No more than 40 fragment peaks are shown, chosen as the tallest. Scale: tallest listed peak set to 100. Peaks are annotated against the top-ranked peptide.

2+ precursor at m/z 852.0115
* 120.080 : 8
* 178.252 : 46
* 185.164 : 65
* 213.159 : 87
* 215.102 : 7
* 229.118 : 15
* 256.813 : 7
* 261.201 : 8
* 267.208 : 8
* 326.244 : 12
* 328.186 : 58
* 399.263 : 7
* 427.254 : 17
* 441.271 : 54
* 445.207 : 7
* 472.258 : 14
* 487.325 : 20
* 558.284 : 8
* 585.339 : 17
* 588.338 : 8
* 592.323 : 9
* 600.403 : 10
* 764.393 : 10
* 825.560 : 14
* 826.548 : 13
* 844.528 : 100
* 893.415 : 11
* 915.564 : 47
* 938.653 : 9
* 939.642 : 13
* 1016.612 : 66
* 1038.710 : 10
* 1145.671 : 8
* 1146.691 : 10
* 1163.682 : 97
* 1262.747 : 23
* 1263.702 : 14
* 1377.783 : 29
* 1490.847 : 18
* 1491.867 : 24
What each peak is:
y(4)	487.33
y(5) +L	600.40
y(7) +PF	844.53
y(8) +A	915.56
y(9) +T	1016.61
y(10) +F	1163.68
y(11) +V	1262.75
y(12) +D	1377.78
y(13) +L	1490.85
b(2) +LV	213.16
b(3) +L	326.24
b(4) +D	441.27
y(10)-H2O	1145.67
a(2)	185.16
internal-DV	215.10
internal-LD	229.12
internal-VLD	328.19
internal-VLDV	427.25
internal-PFLN	472.26
internal-PFLNL	585.34
Imm-F	120.08
Call: LVLDVFTAPFLNLLK (prob. 0.99)
Matched intensity: 77% | Bond coverage: 9 of 14 | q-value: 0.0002 | Neutral mass: 1702.008 Da | Order taken from the database: L1-V2, P9-F10, N12-K15

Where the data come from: Recorded for this sample: organism: Saccharomyces cerevisiae. The proteins underwent trypsin digestion. Note that fragmentation was by HCD.